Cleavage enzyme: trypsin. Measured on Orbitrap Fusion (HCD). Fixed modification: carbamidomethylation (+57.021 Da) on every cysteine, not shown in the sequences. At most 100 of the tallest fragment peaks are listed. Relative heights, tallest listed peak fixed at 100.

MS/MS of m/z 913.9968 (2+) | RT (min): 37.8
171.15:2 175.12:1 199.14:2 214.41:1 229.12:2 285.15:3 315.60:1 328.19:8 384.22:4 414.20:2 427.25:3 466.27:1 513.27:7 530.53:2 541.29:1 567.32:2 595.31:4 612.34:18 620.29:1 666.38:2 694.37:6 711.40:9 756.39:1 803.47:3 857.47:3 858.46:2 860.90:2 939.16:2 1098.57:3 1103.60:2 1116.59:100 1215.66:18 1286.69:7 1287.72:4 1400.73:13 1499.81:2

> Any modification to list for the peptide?
Nope.

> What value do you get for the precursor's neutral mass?
1825.979 Da, where the mass equals 2 times (m/z − 1.00728).

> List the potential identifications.
1. VVEVNAVPTDLTSIVDR, probability 0.99

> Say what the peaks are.
175.12 [y1+], 803.47 [y7+], 1116.59 [y10+], 1215.66 [y11+], 1286.69 [y12+], 1400.73 [y13+], 1499.81 [y14+], 199.14 [b2+], 328.19 [b3+], 427.25 [b4+], 541.29 [b5+], 612.34 [b6+], 711.40 [b7+], 1098.57 [y10-H2O+], 595.31 [b6-NH3+], 694.37 [b7-NH3+], 171.15 [a2+], 229.12 [VE internal], 285.15 [VNA internal], 384.22 [VNAV internal], 414.20 [EVNA internal]

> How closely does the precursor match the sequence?
The calculated m/z comes out at 913.9965, for an error of +0.3 ppm.